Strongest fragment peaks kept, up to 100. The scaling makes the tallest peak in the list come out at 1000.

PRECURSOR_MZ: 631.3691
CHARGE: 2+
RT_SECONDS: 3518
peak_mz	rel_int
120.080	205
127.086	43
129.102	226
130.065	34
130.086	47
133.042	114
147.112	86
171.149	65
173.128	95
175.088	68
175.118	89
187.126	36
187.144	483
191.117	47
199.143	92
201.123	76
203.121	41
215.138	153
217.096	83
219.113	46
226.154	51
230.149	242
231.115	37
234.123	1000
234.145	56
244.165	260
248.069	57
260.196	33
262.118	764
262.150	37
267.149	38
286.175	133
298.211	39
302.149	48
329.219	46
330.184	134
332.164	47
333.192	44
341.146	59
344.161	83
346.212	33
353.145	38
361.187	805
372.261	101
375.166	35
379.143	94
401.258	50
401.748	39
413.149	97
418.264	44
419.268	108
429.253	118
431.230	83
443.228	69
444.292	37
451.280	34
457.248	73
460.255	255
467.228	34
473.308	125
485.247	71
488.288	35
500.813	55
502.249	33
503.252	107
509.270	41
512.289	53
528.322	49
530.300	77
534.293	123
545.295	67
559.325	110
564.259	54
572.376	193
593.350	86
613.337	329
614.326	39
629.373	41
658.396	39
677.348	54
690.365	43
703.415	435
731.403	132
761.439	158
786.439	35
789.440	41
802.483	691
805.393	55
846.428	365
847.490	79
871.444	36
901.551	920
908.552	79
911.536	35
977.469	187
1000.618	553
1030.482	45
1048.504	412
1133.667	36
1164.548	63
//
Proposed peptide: NFVVVMVTKPK
Conf.: almost certain
Modified residues: none; Elemental formula: C59H100N14O14S; Error: -2.2 ppm; Bonds covered: 9 of 10; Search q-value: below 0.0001; Protein match: UV excision repair protein RAD23 homolog B (RAD23B, P54727); Residues: 68-78; Order not fixed by the main ion series: N1-F2
Fragment assignments: 234.12: a2; 901.55: y8; 361.19: b3; 262.12: b2; 802.48: y7; 1000.62: y9; 703.42: y6; 244.17: y2; 460.26: b4; 230.15: internal-TK; 129.10: y1-H2O; 120.08: imm(F); 572.38: y5; 761.44: a7; 330.18: internal-VVM; 473.31: y4; 429.25: internal-VVVM; 559.33: b5; 372.26: y3; 173.13: internal-VT-CO; 199.14: internal-VV; 147.11: y1; 344.16: b3-NH3; 431.23: internal-VMVT; 201.12: internal-VT; 443.23: b4-NH3; 171.15: internal-VV-CO; 500.81: y9 2+; 226.15: y2-H2O; 130.09: y1-NH3; 332.16: internal-MVT; 329.22: internal-VTK; 333.19: a3; 690.37: b6; 789.44: b7; 203.12: internal-VM-CO; 298.21: internal-VVV; 401.75: y7 2+; 231.12: internal-VM; 451.28: y8 2+; 346.21: internal-FVV

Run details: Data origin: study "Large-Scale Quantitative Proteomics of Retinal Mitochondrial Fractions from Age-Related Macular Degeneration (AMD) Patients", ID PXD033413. Sample origin: Homo sapiens. The sample: material: retinal pigment epithelium, organelle-enriched fraction; clinical group: early AMD (Minnesota Grading System stage 2). Enzyme: trypsin. Instrument: Orbitrap Fusion Lumos.